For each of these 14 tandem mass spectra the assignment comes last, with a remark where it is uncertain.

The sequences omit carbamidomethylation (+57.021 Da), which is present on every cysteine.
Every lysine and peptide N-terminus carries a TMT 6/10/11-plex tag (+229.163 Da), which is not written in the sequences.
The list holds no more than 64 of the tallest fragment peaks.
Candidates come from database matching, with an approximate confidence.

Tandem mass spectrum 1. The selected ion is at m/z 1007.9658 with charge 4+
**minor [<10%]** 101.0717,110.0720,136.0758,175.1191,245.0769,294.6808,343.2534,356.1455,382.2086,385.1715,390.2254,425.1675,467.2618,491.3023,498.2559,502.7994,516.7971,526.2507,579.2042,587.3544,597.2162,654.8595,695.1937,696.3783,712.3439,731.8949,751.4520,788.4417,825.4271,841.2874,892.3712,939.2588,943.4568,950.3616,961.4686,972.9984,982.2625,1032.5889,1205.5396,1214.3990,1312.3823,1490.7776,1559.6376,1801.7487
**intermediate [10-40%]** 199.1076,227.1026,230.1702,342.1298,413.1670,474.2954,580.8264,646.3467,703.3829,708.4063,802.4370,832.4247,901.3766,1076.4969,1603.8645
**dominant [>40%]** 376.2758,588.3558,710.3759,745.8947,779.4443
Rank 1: MLPHAPGVQMQAIPEDAIPEES[Phospho]GDEDEEDPDK with an M+1 precursor (very likely)
Molecular formula: C162[13C]8H266N39[15N]2O65PS2; Precursor neutral mass: 4027.834 Da (M+1 peak); Stretches of unproven order: M1-L2, P3-H4, P6-G7, P14-D16, A17-I18, P19-D24
What each peak is: {"101.0717": "immonium Q", "110.0720": "immonium H", "199.1076": "int(PE-28)", "227.1026": "int(PE)", "230.1702": "intact tag", "245.0769": "int(ED)", "294.6808": "y3^2+", "342.1298": "int(PED)", "356.1455": "int(PEE)", "376.2758": "y1", "382.2086": "int(PGVQ)", "390.2254": "b5^2+", "413.1670": "int(PEDA)", "467.2618": "b7^2+", "474.2954": "b2", "491.3023": "y2", "516.7971": "b8^2+", "526.2507": "int(PEDAI)", "580.8264": "b9^2+", "588.3558": "y3", "646.3467": "b10^2+", "695.1937": "int(PEES[Phospho]GD)", "703.3829": "y4", "708.4063": "b4", "710.3759": "b11^2+", "745.8947": "b12^2+", "751.4520": "a5", "779.4443": "b5", "802.4370": "b13^2+", "832.4247": "y5", "901.3766": "y14-98^2+", "943.4568": "y6-18", "950.3616": "y14^2+", "961.4686": "y6", "972.9984": "b16^2+", "1032.5889": "b8", "1076.4969": "y7", "1205.5396": "y8", "1490.7776": "b12", "1603.8645": "b13", "1801.7487": "y14-98"}

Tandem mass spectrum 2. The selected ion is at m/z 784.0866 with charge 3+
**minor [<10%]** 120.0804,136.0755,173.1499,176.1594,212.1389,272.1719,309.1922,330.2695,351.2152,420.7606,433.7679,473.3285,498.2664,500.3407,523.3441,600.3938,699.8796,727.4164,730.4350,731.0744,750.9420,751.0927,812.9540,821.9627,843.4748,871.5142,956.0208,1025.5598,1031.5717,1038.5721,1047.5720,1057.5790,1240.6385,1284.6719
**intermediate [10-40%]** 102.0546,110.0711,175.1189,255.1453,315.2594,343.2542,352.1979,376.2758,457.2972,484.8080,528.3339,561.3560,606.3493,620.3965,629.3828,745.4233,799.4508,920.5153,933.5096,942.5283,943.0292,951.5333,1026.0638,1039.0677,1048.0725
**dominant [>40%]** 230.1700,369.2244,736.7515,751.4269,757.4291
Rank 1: LNATTS[Phospho]LEQDKIEPPR (very likely); else LNATT[Phospho]SLEQDKIEPPR (long shot)
The site of the modification is ambiguous.
Molecular formula: C93[13C]8H171N24[15N]2O35P; Source protein: Wolframin ER transmembrane glycoprotein (Wfs1, E9PT53); Position in protein: 80-95; Precursor neutral mass: 2349.238 Da; Stretches of unproven order: L7-E8, Q9-D10, K11-I12
What each peak is (top candidate): {"102.0546": "immonium E", "175.1189": "y1", "230.1700": "intact tag", "255.1453": "y2-17", "272.1719": "y2", "315.2594": "a1", "343.2542": "b1", "351.2152": "y3-18", "352.1979": "y3-17", "369.2244": "y3", "457.2972": "b2", "484.8080": "y6^2+", "498.2664": "y4", "500.3407": "a3", "528.3339": "b3", "600.3938": "int(KIE)", "606.3493": "y8^2+", "629.3828": "b4", "727.4164": "y10^2+", "730.4350": "b5", "751.4269": "prec-98^3+", "799.4508": "b6-98", "942.5283": "b13-98^2+", "943.0292": "b13-98^2+ 13C", "1284.6719": "b10-98"}

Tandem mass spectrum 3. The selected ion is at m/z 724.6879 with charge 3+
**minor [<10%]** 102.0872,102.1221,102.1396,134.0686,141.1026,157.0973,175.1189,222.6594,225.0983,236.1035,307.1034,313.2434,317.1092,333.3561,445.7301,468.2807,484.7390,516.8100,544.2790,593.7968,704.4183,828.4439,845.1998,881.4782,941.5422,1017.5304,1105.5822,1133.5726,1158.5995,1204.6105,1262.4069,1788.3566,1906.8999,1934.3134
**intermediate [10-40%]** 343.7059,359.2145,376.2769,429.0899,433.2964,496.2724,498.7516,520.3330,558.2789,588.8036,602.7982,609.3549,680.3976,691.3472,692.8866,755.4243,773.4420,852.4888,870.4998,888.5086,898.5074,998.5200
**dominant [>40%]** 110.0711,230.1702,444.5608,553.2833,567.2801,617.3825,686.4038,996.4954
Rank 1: EHLASGGDHAPS[Phospho]SPSGK (likely); else EHLASGGDHAPSS[Phospho]PSGK (long shot)
The site of the modification is ambiguous.
Source protein: Structure-specific endonuclease subunit MUS81 (Mus81, Q4KM32); Position in protein: 83-99; Precursor neutral mass: 2171.042 Da
What each peak is (top candidate): {"110.0711": "immonium H", "230.1702": "intact tag", "317.1092": "int(SGGD)", "343.7059": "y5-18^2+", "359.2145": "b1", "376.2769": "y1", "433.2964": "y2", "468.2807": "a2", "484.7390": "y7^2+", "496.2724": "b2", "498.7516": "b8^2+", "520.3330": "y3", "558.2789": "b9-18^2+", "567.2801": "b9^2+", "593.7968": "b10-18^2+", "602.7982": "b10^2+", "609.3549": "b3", "617.3825": "y4", "680.3976": "b4", "686.4038": "y5-18", "704.4183": "y5", "773.4420": "y6-98", "870.4998": "y7-98", "881.4782": "b7", "941.5422": "y8-98", "996.4954": "b8", "1133.5726": "b9", "1204.6105": "b10"}

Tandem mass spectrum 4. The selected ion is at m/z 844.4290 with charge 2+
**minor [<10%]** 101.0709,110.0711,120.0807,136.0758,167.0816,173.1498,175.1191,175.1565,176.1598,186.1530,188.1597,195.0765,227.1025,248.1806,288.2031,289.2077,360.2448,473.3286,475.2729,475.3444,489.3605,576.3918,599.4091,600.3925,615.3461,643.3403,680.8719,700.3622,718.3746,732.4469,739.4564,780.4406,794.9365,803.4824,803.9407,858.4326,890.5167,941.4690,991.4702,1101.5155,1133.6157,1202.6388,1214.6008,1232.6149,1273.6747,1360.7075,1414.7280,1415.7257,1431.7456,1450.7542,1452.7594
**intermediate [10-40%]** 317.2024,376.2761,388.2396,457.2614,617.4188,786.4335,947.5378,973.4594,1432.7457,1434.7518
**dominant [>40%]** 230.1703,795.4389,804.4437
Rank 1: SAS[Phospho]WGSADQLK (near certain)
Molecular formula: C65[13C]8H117N16[15N]2O25P; Source protein: Glucocorticoid-induced transcript 1 protein (Glcci1, A0A0G2JU60); Position in protein: 208-218; Precursor neutral mass: 1686.843 Da; Stretches of unproven order: none
What each peak is: {"101.0709": "immonium Q", "230.1703": "intact tag", "289.2077": "a1", "317.2024": "b1", "360.2448": "a2", "376.2761": "y1", "388.2396": "b2", "457.2614": "b3-98", "489.3605": "y2", "599.4091": "y3-18", "600.3925": "y3-17", "617.4188": "y3", "643.3403": "b4-98", "700.3622": "b5-98", "732.4469": "y4", "795.4389": "prec-98^2+", "803.4824": "y5", "858.4326": "b7-98", "890.5167": "y6", "947.5378": "y7", "973.4594": "b8-98", "1101.5155": "b9-98", "1133.6157": "y8", "1202.6388": "y9-98", "1214.6008": "b10-98", "1273.6747": "y10-98"}

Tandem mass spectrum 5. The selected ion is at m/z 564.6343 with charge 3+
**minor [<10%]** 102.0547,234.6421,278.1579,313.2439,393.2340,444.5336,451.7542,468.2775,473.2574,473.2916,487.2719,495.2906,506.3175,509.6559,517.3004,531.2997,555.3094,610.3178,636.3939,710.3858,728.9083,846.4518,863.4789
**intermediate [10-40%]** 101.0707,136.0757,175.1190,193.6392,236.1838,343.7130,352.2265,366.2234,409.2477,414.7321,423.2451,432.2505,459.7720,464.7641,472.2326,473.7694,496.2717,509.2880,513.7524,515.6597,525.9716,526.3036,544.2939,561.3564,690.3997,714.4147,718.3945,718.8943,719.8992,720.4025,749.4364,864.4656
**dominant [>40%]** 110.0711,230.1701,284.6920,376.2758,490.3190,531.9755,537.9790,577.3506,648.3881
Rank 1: RLS[Phospho]YNTASNK (near certain)
Molecular formula: C64[13C]8H121N18[15N]2O24P; Precursor neutral mass: 1690.881 Da; Stretches of unproven order: L2-Y4
What each peak is: {"136.0757": "immonium Y", "193.6392": "b1^2+", "230.1701": "intact tag", "284.6920": "b3-98^2+", "366.2234": "b4-98^2+", "376.2758": "y1", "423.2451": "b5-98^2+", "472.2326": "b5^2+", "473.2916": "y2-17", "473.7694": "b6-98^2+", "490.3190": "y2", "509.2880": "b7-98^2+", "513.7524": "b6-18^2+", "531.9755": "prec-98^3+", "577.3506": "y3", "648.3881": "y4", "749.4364": "y5", "846.4518": "y6-17", "863.4789": "y6"}

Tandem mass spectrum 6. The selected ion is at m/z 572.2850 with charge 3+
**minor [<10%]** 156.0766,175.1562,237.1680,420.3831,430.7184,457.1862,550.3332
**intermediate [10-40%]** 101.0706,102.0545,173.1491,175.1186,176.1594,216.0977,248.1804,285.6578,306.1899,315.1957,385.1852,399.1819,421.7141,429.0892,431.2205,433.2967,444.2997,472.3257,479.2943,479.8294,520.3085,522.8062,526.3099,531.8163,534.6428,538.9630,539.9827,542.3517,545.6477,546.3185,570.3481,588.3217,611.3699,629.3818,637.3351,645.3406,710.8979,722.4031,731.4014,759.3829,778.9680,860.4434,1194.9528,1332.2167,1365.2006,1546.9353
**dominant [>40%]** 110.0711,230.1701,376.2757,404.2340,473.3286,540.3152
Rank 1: SSPSGNTQSS[Phospho]PK (very likely)
Molecular formula: C62[13C]8H118N17[15N]2O28P; Source protein: B-cell CLL/lymphoma 9 protein (Bcl9, A0A8I6GB32); Position in protein: 10-21; Precursor neutral mass: 1713.833 Da; Stretches of unproven order: S1-S2, P3-S4, T7-S10
What each peak is: {"101.0706": "immonium Q", "230.1701": "intact tag", "237.1680": "y2^2+", "315.1957": "y4-98^2+", "376.2757": "y1", "404.2340": "b2", "473.3286": "y2", "542.3517": "y3-98", "588.3217": "b4", "629.3818": "y4-98", "645.3406": "b5", "759.3829": "b6"}

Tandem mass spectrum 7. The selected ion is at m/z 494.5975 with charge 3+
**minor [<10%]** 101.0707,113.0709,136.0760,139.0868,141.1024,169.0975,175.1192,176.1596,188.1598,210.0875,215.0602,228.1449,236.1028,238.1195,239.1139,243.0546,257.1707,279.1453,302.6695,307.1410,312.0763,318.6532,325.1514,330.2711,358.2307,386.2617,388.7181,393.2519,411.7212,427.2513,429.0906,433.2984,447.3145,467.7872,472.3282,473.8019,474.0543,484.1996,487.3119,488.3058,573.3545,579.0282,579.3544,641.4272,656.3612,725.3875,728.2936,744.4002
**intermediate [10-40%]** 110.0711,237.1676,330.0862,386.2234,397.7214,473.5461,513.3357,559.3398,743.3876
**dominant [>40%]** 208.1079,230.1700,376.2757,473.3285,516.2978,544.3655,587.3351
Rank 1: GASAASS[Phospho]PAPK (very likely); else GASAAS[Phospho]SPAPK (long shot)
The site of the modification is ambiguous.
Molecular formula: C55[13C]8H107N14[15N]2O22P; Source protein: H1.10 linker histone (H1f10, D3ZIX4); Position in protein: 128-138; Precursor neutral mass: 1480.771 Da; Stretches of unproven order: G1-A2, S3-A4, S6-P8
What each peak is (top candidate): {"141.1024": "int(PA-28)", "169.0975": "int(PA)", "230.1700": "intact tag", "237.1676": "y2^2+", "358.2307": "b2", "376.2757": "y1", "427.2513": "b3-18", "473.3285": "y2", "488.3058": "a4", "516.2978": "b4", "544.3655": "y3", "559.3398": "a5", "587.3351": "b5", "656.3612": "b6-18", "743.3876": "b7-98"}

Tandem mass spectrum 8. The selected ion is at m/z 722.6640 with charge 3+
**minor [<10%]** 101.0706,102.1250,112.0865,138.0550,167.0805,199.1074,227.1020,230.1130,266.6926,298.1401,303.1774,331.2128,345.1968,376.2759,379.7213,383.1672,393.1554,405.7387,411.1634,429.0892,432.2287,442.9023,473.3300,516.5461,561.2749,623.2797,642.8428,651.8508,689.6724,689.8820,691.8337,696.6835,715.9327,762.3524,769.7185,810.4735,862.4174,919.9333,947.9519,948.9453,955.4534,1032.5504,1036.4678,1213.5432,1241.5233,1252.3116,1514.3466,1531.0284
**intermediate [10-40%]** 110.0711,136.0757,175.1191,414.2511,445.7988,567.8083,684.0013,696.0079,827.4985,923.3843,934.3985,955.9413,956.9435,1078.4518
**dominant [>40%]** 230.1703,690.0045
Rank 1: DSENSGDSGYPS[Phospho]EKR (near certain)
Molecular formula: C80[13C]8H139N22[15N]2O37P; Source protein: Eukaryotic elongation factor 2 kinase (Eef2k, P70531); Position in protein: 433-447; Precursor neutral mass: 2164.970 Da; Stretches of unproven order: N4-S5, G6-D7, S8-G9, P11-S12
What each peak is: {"112.0865": "immonium R-17", "136.0757": "immonium Y", "175.1191": "y1", "230.1703": "intact tag", "266.6926": "y2^2+", "331.2128": "y3^2+", "345.1968": "b1", "414.2511": "y5-98^2+", "432.2287": "b2", "561.2749": "b3", "567.8083": "y8-98^2+", "690.0045": "prec-98^3+", "762.3524": "b5", "827.4985": "y5-98", "862.4174": "y14-98^2+", "934.3985": "b7", "1078.4518": "b9", "1241.5233": "b10"}

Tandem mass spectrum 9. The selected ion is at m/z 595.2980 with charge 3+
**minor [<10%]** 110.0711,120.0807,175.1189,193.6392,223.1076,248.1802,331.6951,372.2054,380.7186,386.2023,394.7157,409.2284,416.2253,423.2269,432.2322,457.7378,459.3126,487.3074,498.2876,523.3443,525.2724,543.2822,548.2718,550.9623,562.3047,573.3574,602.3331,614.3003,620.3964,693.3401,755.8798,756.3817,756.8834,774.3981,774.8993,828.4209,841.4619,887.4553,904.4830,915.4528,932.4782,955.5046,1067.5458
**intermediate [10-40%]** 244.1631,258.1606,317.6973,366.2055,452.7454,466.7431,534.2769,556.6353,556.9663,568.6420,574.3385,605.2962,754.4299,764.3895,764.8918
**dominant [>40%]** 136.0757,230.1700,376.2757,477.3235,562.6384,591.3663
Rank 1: REFS[Phospho]GGSYNTK (near certain)
Molecular formula: C69[13C]8H121N18[15N]2O26P; Source protein: Serine/threonine-protein kinase MRCK alpha (Cdc42bpa, O54874); Position in protein: 1648-1658; Precursor neutral mass: 1782.872 Da; Stretches of unproven order: none
What each peak is: {"120.0807": "immonium F", "136.0757": "immonium Y", "193.6392": "b1^2+", "230.1700": "intact tag", "258.1606": "b2^2+", "331.6951": "b3^2+", "366.2055": "b4-98^2+", "376.2757": "y1", "394.7157": "b5-98^2+", "423.2269": "b6-98^2+", "459.3126": "y2-18", "466.7431": "b7-98^2+", "477.3235": "y2", "498.2876": "b2-17", "548.2718": "b8-98^2+", "562.6384": "prec-98^3+", "573.3574": "y3-18", "574.3385": "y3-17", "591.3663": "y3", "605.2962": "b9-98^2+", "754.4299": "y4", "841.4619": "y5", "932.4782": "b7-98", "955.5046": "y7"}

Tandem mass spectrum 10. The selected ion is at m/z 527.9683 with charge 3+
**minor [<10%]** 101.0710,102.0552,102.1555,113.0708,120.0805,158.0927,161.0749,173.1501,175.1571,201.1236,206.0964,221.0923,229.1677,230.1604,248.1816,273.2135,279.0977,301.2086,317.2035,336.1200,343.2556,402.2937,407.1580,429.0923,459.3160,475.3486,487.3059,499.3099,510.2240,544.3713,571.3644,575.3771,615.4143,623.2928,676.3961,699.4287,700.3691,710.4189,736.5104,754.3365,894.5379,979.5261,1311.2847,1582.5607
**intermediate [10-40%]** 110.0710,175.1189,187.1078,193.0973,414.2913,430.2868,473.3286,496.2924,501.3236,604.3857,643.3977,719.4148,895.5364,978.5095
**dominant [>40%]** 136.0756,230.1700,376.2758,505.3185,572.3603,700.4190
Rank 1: SLAAAGYDVEK (near certain)
Molecular formula: C65[13C]8H118N14[15N]2O22; Source protein: Histone H1.1 (H1-1, D4A3K5); Position in protein: 67-77; Precursor neutral mass: 1580.883 Da; Stretches of unproven order: none
What each peak is: {"102.0552": "immonium E", "136.0756": "immonium Y", "193.0973": "int(GY-28)", "221.0923": "int(GY)", "230.1700": "intact tag", "279.0977": "int(YD)", "317.2035": "b1", "336.1200": "int(GYD)", "376.2758": "y1", "402.2937": "a2", "407.1580": "int(AGYD)", "430.2868": "b2", "473.3286": "a3", "487.3059": "y2-18", "501.3236": "b3", "505.3185": "y2", "572.3603": "b4", "604.3857": "y3", "643.3977": "b5", "700.4190": "b6", "719.4148": "y4", "978.5095": "b8"}

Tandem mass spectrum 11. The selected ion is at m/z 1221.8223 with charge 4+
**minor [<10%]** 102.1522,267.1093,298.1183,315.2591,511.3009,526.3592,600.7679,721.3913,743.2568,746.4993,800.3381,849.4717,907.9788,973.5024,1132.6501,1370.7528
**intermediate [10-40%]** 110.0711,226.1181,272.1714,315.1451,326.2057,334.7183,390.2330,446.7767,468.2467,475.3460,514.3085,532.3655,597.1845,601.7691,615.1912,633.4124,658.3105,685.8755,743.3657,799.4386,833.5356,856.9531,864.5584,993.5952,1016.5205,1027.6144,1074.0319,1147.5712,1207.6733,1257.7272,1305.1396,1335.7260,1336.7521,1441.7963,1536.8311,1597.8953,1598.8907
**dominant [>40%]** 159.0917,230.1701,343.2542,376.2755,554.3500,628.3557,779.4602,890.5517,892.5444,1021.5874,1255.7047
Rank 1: LPNPQIEWQNS[Phospho]TIDSEDGEQFDSMTDGVADPMHGSLTGVK (toss-up); else LPNPQIEWQNSTIDS[Phospho]EDGEQFDSMTDGVADPMHGSLTGVK (long shot); else LPNPQIEWQNST[Phospho]IDSEDGEQFDSMTDGVADPMHGSLTGVK (long shot); else LPNPQIEWQNSTIDSEDGEQFDS[Phospho]MTDGVADPMHGSLTGVK (long shot)
The site of the modification is ambiguous.
Source protein: Activity-dependent neuroprotector homeobox protein (Adnp, Q9JKL8); Position in protein: 1058-1097; Precursor neutral mass: 4883.260 Da
What each peak is (top candidate): {"110.0711": "immonium H", "159.0917": "immonium W", "226.1181": "int(PQ)", "230.1701": "intact tag", "315.1451": "int(WQ)", "315.2591": "a1", "343.2542": "b1", "376.2755": "y1", "468.2467": "int(PQIE)", "475.3460": "y2", "514.3085": "y8^2+", "526.3592": "a3", "532.3655": "y3", "554.3500": "b3", "628.3557": "y10^2+", "633.4124": "y4", "685.8755": "y11^2+", "721.3913": "y12^2+", "746.4993": "y5", "779.4602": "b5", "799.4386": "y14^2+", "833.5356": "y6", "856.9531": "y15^2+", "890.5517": "y7", "892.5444": "b6", "993.5952": "a7", "1016.5205": "y18^2+", "1021.5874": "b7", "1027.6144": "y8", "1074.0319": "y19^2+", "1147.5712": "y20^2+", "1207.6733": "b8", "1255.7047": "y10", "1335.7260": "b9", "1370.7528": "y11"}

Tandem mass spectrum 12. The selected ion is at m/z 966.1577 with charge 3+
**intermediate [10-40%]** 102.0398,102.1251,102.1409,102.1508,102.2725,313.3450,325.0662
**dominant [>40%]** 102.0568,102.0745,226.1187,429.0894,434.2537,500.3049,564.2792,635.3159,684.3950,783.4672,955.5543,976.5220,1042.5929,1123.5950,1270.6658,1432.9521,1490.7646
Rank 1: AAQPSVTASPQTEEFFDLIASSQSR (very likely)
Molecular formula: C123[13C]4H199N32[15N]O44; Source protein: G-protein-signaling modulator 1 (Gpsm1, Q9R080); Position in protein: 535-559; Precursor neutral mass: 2895.451 Da; Stretches of unproven order: A1-Q3, P4-S5, T7-A8, P10-E14, D17-I19, S21-R25
What each peak is: {"102.0568": "immonium E", "500.3049": "b3", "564.2792": "y5", "635.3159": "y6", "684.3950": "b5", "783.4672": "b6", "955.5543": "b8", "976.5220": "y9", "1042.5929": "b9", "1123.5950": "y10", "1270.6658": "y11"}

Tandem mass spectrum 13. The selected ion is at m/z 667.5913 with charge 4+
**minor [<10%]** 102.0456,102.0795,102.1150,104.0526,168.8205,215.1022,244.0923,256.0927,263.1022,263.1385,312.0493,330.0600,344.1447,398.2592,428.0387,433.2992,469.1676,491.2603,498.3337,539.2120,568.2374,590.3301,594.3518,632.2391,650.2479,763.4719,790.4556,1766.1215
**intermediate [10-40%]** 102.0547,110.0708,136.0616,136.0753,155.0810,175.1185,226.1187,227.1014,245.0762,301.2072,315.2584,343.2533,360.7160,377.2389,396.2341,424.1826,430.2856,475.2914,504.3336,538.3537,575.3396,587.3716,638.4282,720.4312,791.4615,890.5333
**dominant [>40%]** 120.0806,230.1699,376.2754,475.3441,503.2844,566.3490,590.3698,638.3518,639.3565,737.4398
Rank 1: APPAPGAVSGS[Phospho]SGEVDELFDVK (long shot); else APPAPGAVS[Phospho]GSSGEVDELFDVK (long shot); else APPAPGAVSGSS[Phospho]GEVDELFDVK (long shot)
The site of the modification is ambiguous.
Precursor neutral mass: 2666.336 Da
What each peak is (top candidate): {"102.0547": "immonium E", "120.0806": "immonium F", "226.1187": "int(APG)", "230.1699": "intact tag", "301.2072": "b1", "344.1447": "int(EVD)", "376.2754": "y1", "398.2592": "b2", "475.3441": "y2", "491.2603": "int(PPAPGA)", "538.3537": "a4", "566.3490": "b4", "590.3698": "y3", "720.4312": "b6", "737.4398": "y4", "791.4615": "b7", "890.5333": "b8"}

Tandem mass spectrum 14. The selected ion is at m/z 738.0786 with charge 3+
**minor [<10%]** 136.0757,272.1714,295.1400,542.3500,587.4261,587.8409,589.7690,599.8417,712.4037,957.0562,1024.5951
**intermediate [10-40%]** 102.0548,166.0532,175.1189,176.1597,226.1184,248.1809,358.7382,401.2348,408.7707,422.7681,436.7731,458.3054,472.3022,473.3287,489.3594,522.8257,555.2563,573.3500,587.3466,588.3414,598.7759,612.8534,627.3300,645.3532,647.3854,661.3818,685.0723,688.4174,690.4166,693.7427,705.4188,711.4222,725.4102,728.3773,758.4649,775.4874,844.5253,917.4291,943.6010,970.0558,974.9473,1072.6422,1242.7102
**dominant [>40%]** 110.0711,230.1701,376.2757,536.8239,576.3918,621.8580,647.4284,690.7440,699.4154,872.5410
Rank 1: KEQVETS[Phospho]PQASLK (very likely); else KEQVET[Phospho]SPQASLK (long shot)
The site of the modification is ambiguous.
Molecular formula: C85[13C]12H166N20[15N]3O32P; Source protein: Histone-lysine N-methyltransferase NSD3 (Nsd3, D3ZK47); Position in protein: 602-614; Precursor neutral mass: 2211.214 Da; Stretches of unproven order: none
What each peak is (top candidate): {"102.0548": "immonium E", "226.1184": "int(PQ)", "230.1701": "intact tag", "358.7382": "b2^2+", "376.2757": "y1", "422.7681": "b3^2+", "436.7731": "y6^2+", "472.3022": "b4^2+", "489.3594": "y2", "536.8239": "b5^2+", "576.3918": "y3", "587.3466": "b6^2+", "587.4261": "b1", "621.8580": "b7-98^2+", "647.4284": "y4", "705.4188": "prec-98^3+", "758.4649": "y5-17", "775.4874": "y5", "844.5253": "b3", "872.5410": "y6", "943.6010": "b4", "1072.6422": "b5", "1242.7102": "b7-98"}

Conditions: Material from Rattus norvegicus was analysed. The study asks how glucose stimulation changes protein phosphorylation and kinase activity over time in insulin-secreting rat beta-cells. INS-1E cells were exposed to high glucose (16.7 mM) or kept at low glucose (2.5 mM) for 5, 30 and 60 min. Samples were TMT10plex-multiplexed, so each run holds several conditions, and both phospho-enriched and non-enriched fractions were analysed. Proteolysis: trypsin. The data come from LTQ Orbitrap Elite.